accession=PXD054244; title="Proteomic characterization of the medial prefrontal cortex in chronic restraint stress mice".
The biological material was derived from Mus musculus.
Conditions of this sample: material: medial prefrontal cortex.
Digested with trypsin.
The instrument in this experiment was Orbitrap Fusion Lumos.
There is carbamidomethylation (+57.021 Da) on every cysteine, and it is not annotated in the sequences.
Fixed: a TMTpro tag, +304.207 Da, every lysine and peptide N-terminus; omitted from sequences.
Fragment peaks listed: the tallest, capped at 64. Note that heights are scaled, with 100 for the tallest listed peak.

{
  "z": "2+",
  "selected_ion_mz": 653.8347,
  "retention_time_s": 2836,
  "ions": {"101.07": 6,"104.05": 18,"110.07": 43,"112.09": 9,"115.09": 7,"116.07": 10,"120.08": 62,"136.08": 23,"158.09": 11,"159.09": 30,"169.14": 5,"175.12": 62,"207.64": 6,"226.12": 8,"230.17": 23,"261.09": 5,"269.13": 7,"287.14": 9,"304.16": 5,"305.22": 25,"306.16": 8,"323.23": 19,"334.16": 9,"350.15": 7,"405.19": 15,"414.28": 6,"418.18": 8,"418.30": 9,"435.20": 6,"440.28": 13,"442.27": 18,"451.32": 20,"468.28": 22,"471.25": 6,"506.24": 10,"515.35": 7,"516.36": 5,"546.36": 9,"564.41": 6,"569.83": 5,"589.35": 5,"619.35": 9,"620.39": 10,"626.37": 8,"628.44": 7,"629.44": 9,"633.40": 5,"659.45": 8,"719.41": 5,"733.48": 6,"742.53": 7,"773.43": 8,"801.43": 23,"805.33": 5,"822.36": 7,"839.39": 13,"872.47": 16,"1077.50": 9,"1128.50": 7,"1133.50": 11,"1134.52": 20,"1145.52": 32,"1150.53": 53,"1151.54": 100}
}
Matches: {"YWFAMER": "high, 98%"}
PTMs: only the fixed ones | Molecular formula: C56[13C]7H88N12[15N]2O14S | Theoretical neutral mass: 1305.6501 Da | Error: +3.7 ppm | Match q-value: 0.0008 | Source protein: V-type proton ATPase subunit S1 (Atp6ap1, Q9R1Q9) | Protein's organism: Mus musculus | Observed mass: 1305.655 Da | Order taken from the database: W2-F3
Ions assigned: 104.05 (immonium M); 112.09 (immonium R-NH3); 120.08 (immonium F); 136.08 (immonium Y); 158.09 (y1-NH3+); 159.09 (immonium W); 175.12 (y1+); 287.14 (y2-NH3+); 304.16 (y2+); 305.22 (whole tag); 405.19 (internal-WFA); 418.18 (y3-NH3+); 435.20 (y3+); 440.28 (a1+); 468.28 (b1+); 506.24 (y4+); 626.37 (a2+); 773.43 (a3+); 801.43 (b3+); 822.36 (y6-NH3+); 839.39 (y6+); 872.47 (b4+)